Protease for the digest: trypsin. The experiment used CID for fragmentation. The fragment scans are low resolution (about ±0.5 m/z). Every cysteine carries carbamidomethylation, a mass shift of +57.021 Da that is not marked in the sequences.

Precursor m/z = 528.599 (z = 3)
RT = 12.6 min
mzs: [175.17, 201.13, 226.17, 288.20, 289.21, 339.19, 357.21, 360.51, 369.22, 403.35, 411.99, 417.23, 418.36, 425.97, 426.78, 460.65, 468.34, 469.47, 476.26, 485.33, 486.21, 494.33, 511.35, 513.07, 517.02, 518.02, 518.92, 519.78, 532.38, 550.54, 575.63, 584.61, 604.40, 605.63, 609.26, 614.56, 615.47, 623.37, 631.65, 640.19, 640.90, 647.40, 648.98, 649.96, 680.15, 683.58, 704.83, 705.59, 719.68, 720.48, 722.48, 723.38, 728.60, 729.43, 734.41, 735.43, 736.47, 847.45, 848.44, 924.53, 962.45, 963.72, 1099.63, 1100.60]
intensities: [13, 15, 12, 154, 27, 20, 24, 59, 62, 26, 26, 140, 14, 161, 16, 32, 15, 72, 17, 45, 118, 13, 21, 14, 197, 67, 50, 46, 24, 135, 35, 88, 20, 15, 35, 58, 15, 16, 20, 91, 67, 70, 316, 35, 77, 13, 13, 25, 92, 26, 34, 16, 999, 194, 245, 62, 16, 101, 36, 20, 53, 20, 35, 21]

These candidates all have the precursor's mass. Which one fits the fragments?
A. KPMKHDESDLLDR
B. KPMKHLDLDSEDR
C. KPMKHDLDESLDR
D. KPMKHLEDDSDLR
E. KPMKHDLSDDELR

Option E.

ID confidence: 0.99
Ion assignments:
y12++ 728.60
b11++ 648.98
y6 734.41
b7++ 425.97
y2 288.20
y3 417.23
y9++ 550.54
y12+++ 486.21
y7 847.45
y12-H2O++ or y12-NH3++ 719.68
b11-H2O++ or b11-NH3++ 640.19
b10++ 584.61
b8++ 469.47
y5 647.40
y6 M+1 735.43
b6++ 369.22
y10++ 614.56
y8 962.45
b4 485.33
y7 M+1 848.44
y9 1099.63
b12++ 705.59
y4 532.38
b3 357.21
y9 M+1 1100.60
b5-H2O 604.40
b3-H2O 339.19
y3 M+1 418.36
y1 175.17
b2 226.17